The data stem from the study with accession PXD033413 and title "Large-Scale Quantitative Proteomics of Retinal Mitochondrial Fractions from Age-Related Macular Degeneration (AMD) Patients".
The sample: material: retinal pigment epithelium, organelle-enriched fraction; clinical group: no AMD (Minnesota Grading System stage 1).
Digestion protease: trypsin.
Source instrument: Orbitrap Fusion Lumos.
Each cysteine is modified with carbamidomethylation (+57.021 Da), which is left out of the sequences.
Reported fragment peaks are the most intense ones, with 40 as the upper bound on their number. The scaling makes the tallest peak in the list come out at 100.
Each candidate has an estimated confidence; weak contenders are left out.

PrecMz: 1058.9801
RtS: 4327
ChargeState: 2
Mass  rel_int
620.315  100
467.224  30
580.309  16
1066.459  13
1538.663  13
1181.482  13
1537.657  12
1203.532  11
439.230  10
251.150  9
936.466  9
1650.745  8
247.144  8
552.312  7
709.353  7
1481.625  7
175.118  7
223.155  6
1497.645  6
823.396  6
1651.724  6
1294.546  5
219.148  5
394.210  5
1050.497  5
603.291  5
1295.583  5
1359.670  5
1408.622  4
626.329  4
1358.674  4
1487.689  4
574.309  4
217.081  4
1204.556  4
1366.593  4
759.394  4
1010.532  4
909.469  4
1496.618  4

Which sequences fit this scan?
* SELHIENLN[+0.9840]MEADPGQYR, probability 0.99

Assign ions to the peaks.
[(175.118, "y1"), (620.315, "y5"), (1066.459, "y9"), (1181.482, "y10"), (1408.622, "y12"), (1537.657, "y13"), (1650.745, "y14"), (217.081, "b2"), (467.224, "b4"), (580.309, "b5"), (709.353, "b6"), (823.396, "b7"), (936.466, "b8"), (1497.645, "b13"), (1651.724, "b15"), (603.291, "y5-NH3"), (1294.546, "b11-NH3"), (439.230, "a4"), (552.312, "a5"), (223.155, "int LH-CO"), (251.150, "int LH"), (1538.663, "y13 M+1")]